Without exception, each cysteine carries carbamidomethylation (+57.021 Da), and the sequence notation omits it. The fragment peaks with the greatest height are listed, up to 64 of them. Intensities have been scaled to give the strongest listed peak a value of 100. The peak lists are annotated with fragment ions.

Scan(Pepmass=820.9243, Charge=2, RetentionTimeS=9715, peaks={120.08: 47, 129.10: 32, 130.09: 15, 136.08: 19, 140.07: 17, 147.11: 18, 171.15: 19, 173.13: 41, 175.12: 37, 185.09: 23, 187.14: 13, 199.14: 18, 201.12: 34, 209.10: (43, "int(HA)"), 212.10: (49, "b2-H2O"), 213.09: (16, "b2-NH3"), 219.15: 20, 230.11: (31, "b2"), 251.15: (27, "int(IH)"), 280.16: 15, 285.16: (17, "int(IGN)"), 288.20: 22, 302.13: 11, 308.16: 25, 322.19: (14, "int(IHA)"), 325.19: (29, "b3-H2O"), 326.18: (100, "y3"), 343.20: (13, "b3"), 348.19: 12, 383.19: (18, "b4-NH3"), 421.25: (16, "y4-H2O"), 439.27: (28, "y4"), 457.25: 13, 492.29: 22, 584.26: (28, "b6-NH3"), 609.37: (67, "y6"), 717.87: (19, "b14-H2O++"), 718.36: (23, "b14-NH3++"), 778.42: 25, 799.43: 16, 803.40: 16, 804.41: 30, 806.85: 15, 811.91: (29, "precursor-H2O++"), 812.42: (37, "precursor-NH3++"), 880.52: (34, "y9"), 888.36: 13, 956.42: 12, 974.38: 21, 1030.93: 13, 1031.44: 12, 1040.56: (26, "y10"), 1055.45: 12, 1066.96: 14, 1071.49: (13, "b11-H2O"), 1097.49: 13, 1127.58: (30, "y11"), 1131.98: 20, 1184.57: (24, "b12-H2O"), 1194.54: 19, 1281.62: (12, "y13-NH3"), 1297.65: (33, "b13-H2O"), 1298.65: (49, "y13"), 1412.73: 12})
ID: QTIGNSCGTIGLIHAV - confident
Mods: only the fixed ones
Formula: C69H117N21O23S
Calculated mass: 1639.8352 Da
Bonds covered: 8 of 15
Protein match: Ubiquitin carboxyl-terminal hydrolase isozyme L1 (UCHL1, P09936)
Precursor neutral mass: 1639.834 Da

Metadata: The specimen is from Homo sapiens. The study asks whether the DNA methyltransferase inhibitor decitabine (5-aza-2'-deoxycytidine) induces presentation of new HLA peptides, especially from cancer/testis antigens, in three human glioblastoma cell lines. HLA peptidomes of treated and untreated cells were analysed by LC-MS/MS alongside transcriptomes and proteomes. The fragments were produced by HCD.